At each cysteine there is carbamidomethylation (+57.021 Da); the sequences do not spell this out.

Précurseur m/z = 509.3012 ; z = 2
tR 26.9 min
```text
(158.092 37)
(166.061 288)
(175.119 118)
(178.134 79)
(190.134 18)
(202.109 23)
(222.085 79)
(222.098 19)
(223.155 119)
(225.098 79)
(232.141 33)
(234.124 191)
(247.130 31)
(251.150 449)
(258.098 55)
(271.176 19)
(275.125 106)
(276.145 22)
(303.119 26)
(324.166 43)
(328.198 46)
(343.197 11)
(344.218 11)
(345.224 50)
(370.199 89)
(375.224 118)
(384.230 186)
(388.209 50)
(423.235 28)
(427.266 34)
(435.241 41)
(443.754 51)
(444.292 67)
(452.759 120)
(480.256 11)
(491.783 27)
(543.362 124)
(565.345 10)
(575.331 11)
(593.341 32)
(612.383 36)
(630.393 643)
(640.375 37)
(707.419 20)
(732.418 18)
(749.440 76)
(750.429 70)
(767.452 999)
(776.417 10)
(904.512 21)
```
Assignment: IHHSVVGLR
Posterior probability: 0.99
Other contenders: -
Calculated monoisotopic mass: 1016.5879 Da
Intensity explained: 78%
Protein: Glucose-1-phosphate adenylyltransferase (KK1_006153, A0A151U2M6)
Residues: 408-416
Protein's organism: Cajanus cajan
Measured neutral mass: 1016.588 Da
Order not fixed by the main ion series: G7-L8
Assigned peaks: 767.452 (y7), 630.393 (y6), 251.150 (b2), 384.230 (y7++), 543.362 (y5), 452.759 (y8++), 223.155 (a2), 175.119 (y1), 375.224 (y7-H2O++), 275.125 (internal HH), 370.199 (b3-H2O), 225.098 (internal HS), 749.440 (y7-H2O), 750.429 (y7-NH3), 444.292 (y4), 443.754 (y8-H2O++), 388.209 (b3), 345.224 (y3), 328.198 (y3-NH3), 324.166 (internal HSV), 158.092 (y1-NH3), 612.383 (y6-H2O), 427.266 (y4-NH3), 247.130 (internal HH-CO), 423.235 (internal HSVV), 904.512 (y8), 271.176 (y2-NH3), 343.197 (internal SVVG)

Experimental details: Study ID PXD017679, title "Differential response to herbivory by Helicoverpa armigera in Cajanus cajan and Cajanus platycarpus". The sample was taken from Cajanus cajan. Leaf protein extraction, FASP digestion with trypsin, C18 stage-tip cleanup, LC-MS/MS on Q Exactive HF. Experimental condition: material: leaf. Proteolytic enzyme: trypsin. The instrument was Q Exactive HF.